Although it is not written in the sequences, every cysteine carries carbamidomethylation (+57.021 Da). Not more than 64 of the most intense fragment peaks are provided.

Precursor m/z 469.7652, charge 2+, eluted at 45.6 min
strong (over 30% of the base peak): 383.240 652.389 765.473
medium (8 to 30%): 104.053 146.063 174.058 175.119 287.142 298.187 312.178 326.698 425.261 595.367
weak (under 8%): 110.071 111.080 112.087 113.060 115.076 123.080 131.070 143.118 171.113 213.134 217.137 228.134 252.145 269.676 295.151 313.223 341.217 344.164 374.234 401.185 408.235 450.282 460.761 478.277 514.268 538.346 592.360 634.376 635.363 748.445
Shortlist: {"[Acetyl]-MINIHLR": "low, 60%", "[Acetyl]-MINHILR": "very low, 15%"}
Precursor neutral mass: 937.516 Da
Explained peaks, assuming the first: M immonium 104.053, H immonium 110.071, R-NH3 immonium 112.087, a1 146.063, b1 174.058, y1 175.119, int(IN) 228.134, y4++ 269.676, b2 287.142, y5++ 326.698, int(INI) 341.217, y6++ 383.240, b3 401.185, y3-NH3 408.235, y3 425.261, precursor-H2O++ 460.761, int(INIH) 478.277, b4 514.268, y4 538.346, y5-NH3 635.363, y5 652.389, y6-NH3 748.445, y6 765.473

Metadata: The proteins were cleaved with trypsin. These are HCD spectra acquired on Orbitrap Exploris 480.